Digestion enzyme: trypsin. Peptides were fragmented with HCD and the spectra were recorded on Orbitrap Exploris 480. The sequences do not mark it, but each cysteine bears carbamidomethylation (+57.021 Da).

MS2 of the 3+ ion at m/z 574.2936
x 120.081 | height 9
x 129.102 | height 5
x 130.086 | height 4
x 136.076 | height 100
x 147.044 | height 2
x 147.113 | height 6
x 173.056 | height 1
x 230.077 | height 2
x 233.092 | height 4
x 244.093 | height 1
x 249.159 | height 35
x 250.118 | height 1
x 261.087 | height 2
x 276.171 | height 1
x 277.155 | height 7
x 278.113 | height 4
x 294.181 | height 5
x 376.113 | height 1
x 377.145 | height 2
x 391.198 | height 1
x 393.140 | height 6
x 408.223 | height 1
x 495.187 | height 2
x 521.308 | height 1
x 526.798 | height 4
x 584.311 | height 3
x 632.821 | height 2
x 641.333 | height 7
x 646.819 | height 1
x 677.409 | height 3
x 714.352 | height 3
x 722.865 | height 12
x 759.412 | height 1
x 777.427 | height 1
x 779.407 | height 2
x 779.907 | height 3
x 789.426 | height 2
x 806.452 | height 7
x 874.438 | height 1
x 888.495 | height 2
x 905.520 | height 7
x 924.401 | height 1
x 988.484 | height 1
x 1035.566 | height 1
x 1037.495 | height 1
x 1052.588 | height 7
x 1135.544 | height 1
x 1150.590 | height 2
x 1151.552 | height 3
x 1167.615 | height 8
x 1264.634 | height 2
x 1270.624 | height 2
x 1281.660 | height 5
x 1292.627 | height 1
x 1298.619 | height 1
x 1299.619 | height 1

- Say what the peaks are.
  y1 at 147.113; y2 at 294.181; y3 at 408.223; y4 at 521.308; y5 at 677.409; y6 at 806.452; y7 at 905.520; y8 at 1052.588; y8 2+ at 526.798; y9 at 1167.615; y9 2+ at 584.311; y10 at 1281.660; y10 2+ at 641.333; y11 2+ at 722.865; y12 2+ at 779.407; b2 at 277.155; b11 2+ at 714.352; y1-H2O at 129.102; y1-NH3 at 130.086; y2-H2O at 276.171; y3-NH3 at 391.198; y6-NH3 at 789.426; y7-NH3 at 888.495; y8-NH3 at 1035.566; y9-NH3 at 1150.590; y10-NH3 at 1264.634; y10-NH3 2+ at 632.821; a2 at 249.159; internal-ND at 230.077; internal-YN-CO at 250.118; internal-YN at 278.113; internal-NDF at 377.145; internal-YND at 393.140; imm F at 120.081; imm Y at 136.076; y12 2+ iso1 at 779.907

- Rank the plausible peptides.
  YLYNDFVERLNFK
Confidence in the match: almost certain, 99%

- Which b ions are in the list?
  b2 and b11.